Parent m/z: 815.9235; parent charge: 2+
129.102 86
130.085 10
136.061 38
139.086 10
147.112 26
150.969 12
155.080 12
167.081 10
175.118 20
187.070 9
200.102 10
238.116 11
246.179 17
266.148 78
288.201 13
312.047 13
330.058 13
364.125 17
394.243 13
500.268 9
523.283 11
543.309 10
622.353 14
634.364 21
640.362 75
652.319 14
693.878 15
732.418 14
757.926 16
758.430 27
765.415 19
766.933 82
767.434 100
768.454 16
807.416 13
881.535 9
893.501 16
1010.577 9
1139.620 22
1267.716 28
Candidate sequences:
1. S[+79.9663]PVKEEIKPPAEVK [99%]
Modifications: phosphorylation on S1 | Molecular formula: C70H120N17O25P | Error: -3.3 ppm | Intensity explained: 79% | Bonds covered: 10 of 13 | Residues the ladder does not order: P2-V3, P10-E12
Fragment matches: 129.102 y1-H2O; 130.085 y1-NH3; 147.112 y1; 167.081 b2-H3PO4; 246.179 y2; 266.148 b3-H3PO4; 364.125 b3; 394.243 b4-H3PO4; 500.268 internal KEEI; 523.283 b5-H3PO4; 543.309 y5; 622.353 y6-H2O; 634.364 y11^2+; 640.362 y6; 652.319 b6-H3PO4; 693.878 b13-H3PO4^2+; 732.418 y13^2+; 765.415 b7-H3PO4; 766.933 parent-H3PO4^2+; 767.434 parent-H3PO4^2+ M+1; 768.454 y7; 807.416 parent-NH3^2+; 881.535 y8; 893.501 b8-H3PO4; 1010.577 y9; 1139.620 y10; 1267.716 y11

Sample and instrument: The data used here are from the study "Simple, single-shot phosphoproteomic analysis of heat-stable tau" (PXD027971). Species in the dataset: Macaca mulatta and Rattus norvegicus. enzyme=trypsin. The peptides were measured on Q Exactive.